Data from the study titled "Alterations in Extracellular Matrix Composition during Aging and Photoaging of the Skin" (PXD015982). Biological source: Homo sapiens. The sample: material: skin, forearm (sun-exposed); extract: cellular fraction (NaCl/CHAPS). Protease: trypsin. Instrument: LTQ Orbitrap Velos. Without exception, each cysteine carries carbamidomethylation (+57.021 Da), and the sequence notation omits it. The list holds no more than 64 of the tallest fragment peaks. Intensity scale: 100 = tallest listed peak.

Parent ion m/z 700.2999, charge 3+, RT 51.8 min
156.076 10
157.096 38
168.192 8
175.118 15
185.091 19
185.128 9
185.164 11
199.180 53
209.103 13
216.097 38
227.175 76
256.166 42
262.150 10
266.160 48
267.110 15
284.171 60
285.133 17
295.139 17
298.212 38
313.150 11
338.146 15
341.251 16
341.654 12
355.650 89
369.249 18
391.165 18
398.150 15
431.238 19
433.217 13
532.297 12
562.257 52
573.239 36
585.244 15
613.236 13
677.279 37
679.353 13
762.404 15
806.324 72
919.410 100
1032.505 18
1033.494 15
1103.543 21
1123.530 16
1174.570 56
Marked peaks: 284.171 is y2, 431.238 is y3, 679.353 is y5, 185.091 is b2, 313.150 is b3, 573.239 is b5, 355.650 is b6^2, 391.165 is b7^2, 266.160 is y2-H2O, 295.139 is b3-H2O, 157.096 is a2, 338.146 is internal EHA, 398.150 is internal MEH
Candidate peptides:
1. PSQMEHAMETM[Oxidation]MFTFHK (weak, 40%)
2. PSQMEHAMETMM[Oxidation]FTFHK (very weak, 30%)
3. PSQMEHAM[Oxidation]ETMMFTFHK (very weak, 25%)
Same sequence; the site is what is uncertain.